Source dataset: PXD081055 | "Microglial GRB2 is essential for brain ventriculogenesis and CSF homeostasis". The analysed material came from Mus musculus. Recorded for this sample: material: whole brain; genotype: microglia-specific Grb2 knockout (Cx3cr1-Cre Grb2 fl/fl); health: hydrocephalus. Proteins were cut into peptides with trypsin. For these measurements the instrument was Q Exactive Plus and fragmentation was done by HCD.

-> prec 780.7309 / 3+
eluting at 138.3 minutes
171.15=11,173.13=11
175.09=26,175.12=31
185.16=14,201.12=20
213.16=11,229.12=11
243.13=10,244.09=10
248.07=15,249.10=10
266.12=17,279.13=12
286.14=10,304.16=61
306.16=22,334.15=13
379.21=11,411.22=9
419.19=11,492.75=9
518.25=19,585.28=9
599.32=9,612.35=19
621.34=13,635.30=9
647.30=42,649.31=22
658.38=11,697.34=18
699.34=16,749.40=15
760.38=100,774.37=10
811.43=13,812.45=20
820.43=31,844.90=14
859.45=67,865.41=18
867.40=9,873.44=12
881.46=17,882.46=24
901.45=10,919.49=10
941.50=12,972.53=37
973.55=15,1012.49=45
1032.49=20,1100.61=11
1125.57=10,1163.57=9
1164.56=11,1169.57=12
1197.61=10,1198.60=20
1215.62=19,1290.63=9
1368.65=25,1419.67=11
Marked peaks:
- 175.12: y1 +R
- 304.16: y2 +E
- 419.19: y3 +D
- 518.25: y4 +V
- 647.30: y5 +E
- 760.38: y6 +L
- 859.45: y7 +V
- 972.53: y8 +L
- 1215.62: y11 +DGA
- 865.41: b8
- 1012.49: b9 +F
- 1125.57: b10 +L
- 649.31: b12^2 +DG
- 1368.65: b13 +A
- 1197.61: y11-H2O
- 171.15: a2
- 185.16: internal LV-CO
- 201.12: internal LD-CO
- 213.16: internal LV
- 229.12: internal LD
- 243.13: internal LE
- 244.09: internal DGA
- 286.14: internal LDG
Likeliest peptide: VVNSHVDNFLDGALVLEVDER
Reliability: secure
Formula: C102H162N28O35; Theoretical neutral mass: 2339.1757 Da; Precursor mass error: -2.1 ppm; Intensity explained: 52%; Observed mass: 2339.171 Da; Order not fixed by the main ion series: V1-N8, D11-G12